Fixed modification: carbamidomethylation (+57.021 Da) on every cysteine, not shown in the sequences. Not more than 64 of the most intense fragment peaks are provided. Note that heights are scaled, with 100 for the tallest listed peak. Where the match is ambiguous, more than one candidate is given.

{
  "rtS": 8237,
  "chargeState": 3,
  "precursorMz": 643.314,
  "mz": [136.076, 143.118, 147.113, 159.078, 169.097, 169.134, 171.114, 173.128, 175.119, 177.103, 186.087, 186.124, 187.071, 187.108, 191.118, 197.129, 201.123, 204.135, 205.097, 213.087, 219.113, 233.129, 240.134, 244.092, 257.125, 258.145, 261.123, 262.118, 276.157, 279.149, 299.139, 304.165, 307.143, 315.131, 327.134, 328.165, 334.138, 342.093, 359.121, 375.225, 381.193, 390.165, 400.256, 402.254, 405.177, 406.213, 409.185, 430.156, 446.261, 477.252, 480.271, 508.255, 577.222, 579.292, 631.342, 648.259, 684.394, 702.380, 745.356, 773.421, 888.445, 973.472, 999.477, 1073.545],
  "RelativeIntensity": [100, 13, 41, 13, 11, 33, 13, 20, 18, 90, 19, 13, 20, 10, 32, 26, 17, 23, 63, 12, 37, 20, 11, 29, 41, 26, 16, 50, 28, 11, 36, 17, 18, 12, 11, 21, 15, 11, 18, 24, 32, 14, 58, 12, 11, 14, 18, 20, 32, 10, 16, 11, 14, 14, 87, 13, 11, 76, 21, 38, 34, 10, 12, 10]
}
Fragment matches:
m/z 147.113: y1 +K
m/z 276.157: y2 +E
m/z 375.225: y3 +V
m/z 446.261: y4 +A
m/z 631.342: y6 +GQ
m/z 702.380: y7 +A
m/z 773.421: y8 +A
m/z 888.445: y9 +D
m/z 205.097: b2 +GF
m/z 262.118: b3 +G
m/z 409.185: b4 +F
m/z 508.255: b5 +V
m/z 579.292: b6 +A
m/z 258.145: y2-H2O
m/z 279.149: y5-NH3++
m/z 999.477: y10-NH3
m/z 177.103: a2
m/z 381.193: a4
m/z 143.118: VA-CO internal
m/z 159.078: AD-CO internal
m/z 171.114: VA internal
m/z 186.087: GQ internal
m/z 187.071: AD internal
m/z 191.118: AF-CO internal
m/z 219.113: AF internal
m/z 244.092: DQ internal
m/z 257.125: AGQ internal
m/z 304.165: GFV internal
m/z 315.131: ADQ internal
m/z 328.165: AAGQ internal
m/z 334.138: FAD internal
m/z 359.121: DQD internal
m/z 405.177: AFAD internal
m/z 430.156: ADQD internal
Candidates, best first:
* GFGFVAFADQDAAGQAVEK (secure)
Chemical formula: C87H126N22O28; Calculated mass: 1926.9112 Da; Protein: Polyadenylate-binding protein (pab-2, Q19579); Taxon: Caenorhabditis elegans; Precursor neutral mass: 1926.920 Da; Residues whose order the peaks leave open: G1-F2, F7-Q10, G14-Q15

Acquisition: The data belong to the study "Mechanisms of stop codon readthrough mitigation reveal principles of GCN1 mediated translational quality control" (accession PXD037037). The study covers Caenorhabditis elegans and Homo sapiens. Protein digestion was performed with trypsin. Peptides were fragmented with HCD and the spectra were recorded on Q Exactive HF.